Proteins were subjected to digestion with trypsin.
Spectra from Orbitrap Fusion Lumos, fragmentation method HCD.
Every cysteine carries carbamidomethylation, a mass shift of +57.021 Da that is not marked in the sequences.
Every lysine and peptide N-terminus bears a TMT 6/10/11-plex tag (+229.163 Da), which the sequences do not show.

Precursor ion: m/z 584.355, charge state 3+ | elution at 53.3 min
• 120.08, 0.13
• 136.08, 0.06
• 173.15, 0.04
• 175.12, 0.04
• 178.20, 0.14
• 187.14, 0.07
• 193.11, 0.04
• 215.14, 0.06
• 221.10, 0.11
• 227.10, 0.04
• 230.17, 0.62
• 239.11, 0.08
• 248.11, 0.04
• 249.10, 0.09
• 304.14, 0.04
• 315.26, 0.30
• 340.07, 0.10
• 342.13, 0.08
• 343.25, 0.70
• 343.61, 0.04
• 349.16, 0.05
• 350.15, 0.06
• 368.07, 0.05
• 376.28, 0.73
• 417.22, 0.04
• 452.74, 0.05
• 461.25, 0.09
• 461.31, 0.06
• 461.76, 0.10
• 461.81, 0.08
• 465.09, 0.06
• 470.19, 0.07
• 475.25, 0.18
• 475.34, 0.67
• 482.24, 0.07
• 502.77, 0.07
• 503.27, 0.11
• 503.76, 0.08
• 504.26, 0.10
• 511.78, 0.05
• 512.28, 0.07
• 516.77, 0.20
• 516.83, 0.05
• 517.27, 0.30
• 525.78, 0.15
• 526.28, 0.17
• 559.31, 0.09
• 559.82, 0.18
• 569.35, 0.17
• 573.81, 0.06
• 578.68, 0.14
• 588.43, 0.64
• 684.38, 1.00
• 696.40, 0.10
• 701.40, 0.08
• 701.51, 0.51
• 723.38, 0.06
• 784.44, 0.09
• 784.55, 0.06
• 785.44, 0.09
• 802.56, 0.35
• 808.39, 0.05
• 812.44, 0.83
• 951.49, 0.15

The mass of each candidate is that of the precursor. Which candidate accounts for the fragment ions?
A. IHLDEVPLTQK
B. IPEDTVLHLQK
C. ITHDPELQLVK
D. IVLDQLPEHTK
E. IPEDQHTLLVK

E, which is IPEDQHTLLVK.

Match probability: 99%
Peak identities: 187.14 is int(TL-CO); 215.14 is int(TL); 221.10 is int(HT-H2O); 227.10 is int(PE); 230.17 is cleaved tag; 239.11 is int(HT); 315.26 is a1; 342.13 is int(PED); 343.25 is b1; 376.28 is y1; 461.31 is y6-H2O²⁺; 470.19 is int(PEDQ); 475.25 is b6²⁺; 475.34 is y2; 516.77 is b7-H2O²⁺; 525.78 is b7²⁺; 526.28 is b7²⁺ isotope; 569.35 is b3; 588.43 is y3; 684.38 is b4; 701.51 is y4; 784.44 is a5; 784.55 is y5-H2O; 802.56 is y5; 812.44 is b5